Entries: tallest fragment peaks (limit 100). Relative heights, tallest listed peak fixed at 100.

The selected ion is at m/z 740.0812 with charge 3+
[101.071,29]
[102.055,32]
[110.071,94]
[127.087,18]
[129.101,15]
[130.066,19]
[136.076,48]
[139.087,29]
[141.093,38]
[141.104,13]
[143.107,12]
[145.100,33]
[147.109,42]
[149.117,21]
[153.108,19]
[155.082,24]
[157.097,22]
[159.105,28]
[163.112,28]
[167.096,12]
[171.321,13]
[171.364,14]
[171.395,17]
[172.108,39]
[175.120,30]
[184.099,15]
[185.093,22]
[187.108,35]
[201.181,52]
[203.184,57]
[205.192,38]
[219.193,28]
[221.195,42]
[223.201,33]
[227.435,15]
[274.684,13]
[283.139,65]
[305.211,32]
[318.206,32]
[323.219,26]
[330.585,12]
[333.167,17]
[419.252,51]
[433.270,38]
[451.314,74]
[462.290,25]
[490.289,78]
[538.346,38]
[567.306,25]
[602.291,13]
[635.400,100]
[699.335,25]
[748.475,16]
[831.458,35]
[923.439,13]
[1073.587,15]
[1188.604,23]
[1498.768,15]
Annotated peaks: 101.071 = Q immonium, 102.055 = E immonium, 283.139 = int(PGQ), 305.211 = tag ion, 318.206 = y3(2+), 419.252 = b1, 451.314 = y1, 462.290 = a2, 490.289 = b2, 538.346 = y2, 635.400 = y3, 748.475 = y4, 831.458 = b5, 1073.587 = b7, 1188.604 = b8
Call: (itraq8)-NAPPFLEDPGQLPSK(itraq8) - confident, 99%
Modifications: an iTRAQ 8-plex tag on the N-terminus and an iTRAQ 8-plex tag on K15
Chemical formula: C87[13C]14H160N24[15N]2O29
Precursor mass error: -1.7 ppm
Share of listed intensity explained: 36%
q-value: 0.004
Source protein: Mitochondrial import inner membrane translocase subunit TIM17 (TIMM17B, A0A452EIZ2)
Stretches of unproven order: P3-F5, L6-E7, P9-Q11

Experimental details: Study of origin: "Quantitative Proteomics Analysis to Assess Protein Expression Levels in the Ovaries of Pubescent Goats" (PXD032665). The origin of the sample is Capra hircus. Sample conditions: strain: Anhui white goat; material: ovary; itraq mix: prepubertal and pubertal ovaries. Peptides were produced with trypsin as the protease. Spectra were acquired on Q Exactive HF.